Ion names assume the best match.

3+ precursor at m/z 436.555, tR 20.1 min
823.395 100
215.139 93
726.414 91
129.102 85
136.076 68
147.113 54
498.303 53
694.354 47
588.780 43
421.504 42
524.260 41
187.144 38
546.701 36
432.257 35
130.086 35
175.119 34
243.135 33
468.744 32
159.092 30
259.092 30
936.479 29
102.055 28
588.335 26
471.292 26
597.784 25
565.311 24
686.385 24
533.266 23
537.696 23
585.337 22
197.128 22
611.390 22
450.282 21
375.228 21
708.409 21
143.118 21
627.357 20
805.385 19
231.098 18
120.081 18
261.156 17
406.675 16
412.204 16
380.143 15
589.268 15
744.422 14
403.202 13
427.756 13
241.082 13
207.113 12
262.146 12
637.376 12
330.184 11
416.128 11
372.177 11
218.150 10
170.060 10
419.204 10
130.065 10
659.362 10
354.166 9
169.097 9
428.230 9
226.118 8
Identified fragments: E immonium 102.055 | F immonium 120.081 | y1-H2O 129.102 | y1-NH3 130.086 | y1 147.113 | a2 215.139 | b2 243.135 | b3-H2O 354.166 | b3 372.177 | y6-H2O++ 403.202 | y6++ 412.204 | int(DRF) 419.204 | y3 450.282 | y7++ 468.744 | y8-H2O++ 524.260 | y8++ 533.266 | y4 565.311 | y9-H2O++ 588.780 | y9-NH3++ 589.268 | y9++ 597.784 | y5 694.354 | y6-H2O 805.385 | y6 823.395 | y7 936.479
Hits:
* LEEIEEDRFK: 0.99
Formula: C57H90N14O21
Calculated monoisotopic mass: 1306.6405 Da
Bond coverage: 8 of 9
Order not fixed by the main ion series: R8-F9

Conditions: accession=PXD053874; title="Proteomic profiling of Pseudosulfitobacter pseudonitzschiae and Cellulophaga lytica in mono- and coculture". Species listed for the study: Cellulophaga lytica and Pseudosulfitobacter pseudonitzschiae. The sample: material: cells from agar colonies; medium: RMAR agar (1.2% agar). Digestion was done with trypsin. Acquisition details: instrument Orbitrap Exploris 480, fragmentation HCD.